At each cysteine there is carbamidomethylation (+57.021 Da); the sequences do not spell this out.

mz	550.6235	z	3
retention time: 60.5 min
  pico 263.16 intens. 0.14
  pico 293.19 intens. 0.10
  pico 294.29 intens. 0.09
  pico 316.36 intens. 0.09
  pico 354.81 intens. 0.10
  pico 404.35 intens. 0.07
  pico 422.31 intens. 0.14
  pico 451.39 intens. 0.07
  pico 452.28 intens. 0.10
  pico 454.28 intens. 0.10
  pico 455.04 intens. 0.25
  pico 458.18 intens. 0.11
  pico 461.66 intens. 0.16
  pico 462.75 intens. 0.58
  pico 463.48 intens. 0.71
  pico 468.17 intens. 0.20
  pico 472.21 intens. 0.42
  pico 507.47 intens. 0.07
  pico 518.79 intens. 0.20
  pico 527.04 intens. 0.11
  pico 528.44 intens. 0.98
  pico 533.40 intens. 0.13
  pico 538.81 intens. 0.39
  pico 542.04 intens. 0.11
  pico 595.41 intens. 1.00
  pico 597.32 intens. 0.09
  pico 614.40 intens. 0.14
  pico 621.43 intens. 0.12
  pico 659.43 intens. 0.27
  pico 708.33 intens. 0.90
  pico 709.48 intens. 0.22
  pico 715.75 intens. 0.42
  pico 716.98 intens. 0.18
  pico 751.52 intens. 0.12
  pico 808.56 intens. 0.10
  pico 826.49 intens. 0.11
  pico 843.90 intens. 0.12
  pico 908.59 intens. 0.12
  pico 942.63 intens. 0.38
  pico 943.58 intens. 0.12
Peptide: MAINALQTVLGEDFK (99%)
Modified residues: none | Chemical formula: C73H120N18O23S | Explained intensity: 56% | Source protein: Proteasome subunit alpha type (ACA1_260270, L8GG17) | Organism: Acanthamoeba castellanii | Order not fixed by the main ion series: M1-I3, N4-L6, G11-E12, F14-K15
Peaks accounted for: 595.41 is y5, 528.44 is b10++, 708.33 is y6, 472.21 is b9++, 942.63 is b9, 455.04 is y8++, 709.48 is y6 isotope, 518.79 is y9++, 614.40 is b6, 422.31 is b8++, 908.59 is y8, 621.43 is b12++, 943.58 is b9 isotope, 826.49 is b8-NH3, 354.81 is y6++, 294.29 is y2, 316.36 is b3, 597.32 is b6-NH3, 404.35 is y7++

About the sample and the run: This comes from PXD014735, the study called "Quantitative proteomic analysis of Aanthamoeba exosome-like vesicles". organism=Acanthamoeba castellanii. The sample: strain: ATCC 30010; material: extracellular vesicles from culture supernatant; medium: PYG medium (proteose peptone yeast extract glucose); extract: exosome-like vesicle protein, trypsin digest, desalted. Digestion: trypsin. Fragmentation by CID; spectra measured on LTQ Orbitrap. MS2 resolution: low (0.5 m/z tolerance).